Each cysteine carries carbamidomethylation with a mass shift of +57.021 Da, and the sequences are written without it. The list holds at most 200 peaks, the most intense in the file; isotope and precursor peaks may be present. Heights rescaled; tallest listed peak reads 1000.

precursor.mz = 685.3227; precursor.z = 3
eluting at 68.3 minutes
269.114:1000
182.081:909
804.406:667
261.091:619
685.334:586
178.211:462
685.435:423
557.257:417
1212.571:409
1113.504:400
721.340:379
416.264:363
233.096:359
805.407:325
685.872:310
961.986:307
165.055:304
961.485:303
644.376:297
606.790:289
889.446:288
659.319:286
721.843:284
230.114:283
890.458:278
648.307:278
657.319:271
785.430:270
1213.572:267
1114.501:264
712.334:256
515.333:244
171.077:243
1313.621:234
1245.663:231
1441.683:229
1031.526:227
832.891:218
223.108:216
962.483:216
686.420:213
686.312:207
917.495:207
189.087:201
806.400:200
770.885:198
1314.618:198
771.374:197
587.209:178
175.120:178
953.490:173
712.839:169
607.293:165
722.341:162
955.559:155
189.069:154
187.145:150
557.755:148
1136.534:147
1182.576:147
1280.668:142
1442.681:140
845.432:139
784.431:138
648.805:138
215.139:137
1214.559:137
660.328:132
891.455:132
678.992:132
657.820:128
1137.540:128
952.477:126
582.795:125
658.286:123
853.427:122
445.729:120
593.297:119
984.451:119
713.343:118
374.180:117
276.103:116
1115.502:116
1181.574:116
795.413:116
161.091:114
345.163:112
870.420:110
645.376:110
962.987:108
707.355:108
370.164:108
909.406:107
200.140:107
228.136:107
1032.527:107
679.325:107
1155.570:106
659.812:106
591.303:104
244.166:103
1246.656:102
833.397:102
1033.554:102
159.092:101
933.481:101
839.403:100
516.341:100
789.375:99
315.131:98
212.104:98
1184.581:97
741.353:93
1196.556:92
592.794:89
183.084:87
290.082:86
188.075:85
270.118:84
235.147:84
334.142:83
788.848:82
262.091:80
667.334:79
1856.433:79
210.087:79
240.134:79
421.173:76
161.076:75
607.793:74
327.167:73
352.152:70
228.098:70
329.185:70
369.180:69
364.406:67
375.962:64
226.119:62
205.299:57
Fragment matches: y(1) = 182.081, y(2) = 269.114, y(3) = 370.164, y(7) = 741.353, b(2) = 261.091, b(3) = 374.180, b(5) = 659.319, b(8) = 870.420, b(9) = 984.451, b(10) = 1113.504, b(10)^2 = 557.257, b(11) = 1212.571, b(11)^2 = 606.790, b(12) = 1313.621, b(12)^2 = 657.319, b(13) = 1441.683, b(13)^2 = 721.340, b(14)^2 = 770.885, y(3)-H2O = 352.152, b(12)-H2O^2 = 648.307, b(13)-H2O^2 = 712.334, a(2) = 233.096, a(11) = 1184.581, int. PGG = 212.104, int. VTQ = 329.185, y(1)+i = 183.084, y(2)+i = 270.118, b(10)^2+i = 557.755, b(11)^2+i = 607.293, b(11)^2+2i = 607.793, b(12)-H2O^2+i = 648.805, b(12)^2+i = 657.820, b(5)+i = 660.328, b(13)-H2O^2+i = 712.839, b(13)-H2O^2+2i = 713.343, b(13)^2+i = 721.843, b(13)^2+2i = 722.341, b(10)+i = 1114.501, b(10)+2i = 1115.502, b(11)+i = 1213.572, b(12)+i = 1314.618, b(13)+i = 1442.681
Suggested sequence: MELERPGGNEVTQVGSTSY - 99%
Molecular formula: C85H136N24O33S; Error: +2.0 ppm; Explained intensity: 39%; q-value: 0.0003; Order not shown by the fragments: M1-E2, E4-R5, P6-G8, G15-S16

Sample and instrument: Source species: Macaca mulatta. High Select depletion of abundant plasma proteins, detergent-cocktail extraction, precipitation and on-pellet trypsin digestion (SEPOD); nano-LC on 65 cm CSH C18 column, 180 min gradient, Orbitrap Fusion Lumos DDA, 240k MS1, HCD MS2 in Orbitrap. Sample conditions: material: depleted plasma; health: cortical injury of primary motor cortex; time: 14 days after injury (before second infusion). Cleavage enzyme: trypsin. Tandem mass spectra were obtained on Orbitrap Fusion Lumos by means of HCD fragmentation.